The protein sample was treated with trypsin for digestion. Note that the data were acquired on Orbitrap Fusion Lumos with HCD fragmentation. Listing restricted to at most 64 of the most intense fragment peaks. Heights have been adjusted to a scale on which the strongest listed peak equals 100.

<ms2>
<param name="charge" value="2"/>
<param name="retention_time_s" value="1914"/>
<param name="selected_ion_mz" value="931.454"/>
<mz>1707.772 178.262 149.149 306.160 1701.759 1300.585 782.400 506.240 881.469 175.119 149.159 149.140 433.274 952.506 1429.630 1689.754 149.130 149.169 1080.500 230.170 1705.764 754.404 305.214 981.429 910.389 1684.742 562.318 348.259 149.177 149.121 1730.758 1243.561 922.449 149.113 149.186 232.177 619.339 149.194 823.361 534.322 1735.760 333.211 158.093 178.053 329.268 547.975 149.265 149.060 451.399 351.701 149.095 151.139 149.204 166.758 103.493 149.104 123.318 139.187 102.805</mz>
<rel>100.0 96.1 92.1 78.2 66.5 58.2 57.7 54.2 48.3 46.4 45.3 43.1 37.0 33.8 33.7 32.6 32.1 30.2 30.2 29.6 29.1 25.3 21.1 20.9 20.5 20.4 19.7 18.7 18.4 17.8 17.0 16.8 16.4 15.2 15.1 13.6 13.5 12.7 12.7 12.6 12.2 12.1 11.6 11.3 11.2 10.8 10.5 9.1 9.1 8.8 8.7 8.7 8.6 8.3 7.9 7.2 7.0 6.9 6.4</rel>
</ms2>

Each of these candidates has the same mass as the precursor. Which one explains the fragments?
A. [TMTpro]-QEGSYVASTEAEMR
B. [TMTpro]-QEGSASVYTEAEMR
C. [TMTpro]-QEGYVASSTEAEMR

[TMTpro]-QEGYVASSTEAEMR, candidate C. Matching b and y ions: 10 for A, 9 for B and 16 for C.

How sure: 0.99
Annotated peaks: [(158.09, "y1-17"), (175.12, "y1"), (305.21, "intact tag"), (306.16, "y2"), (433.27, "b1"), (506.24, "y4"), (534.32, "a2"), (562.32, "b2"), (619.34, "b3"), (754.40, "a4"), (782.40, "b4"), (823.36, "y7"), (881.47, "b5"), (910.39, "y8"), (922.45, "p-18^2"), (952.51, "b6"), (981.43, "y9"), (1080.50, "y10"), (1243.56, "y11"), (1300.59, "y12"), (1429.63, "y13")]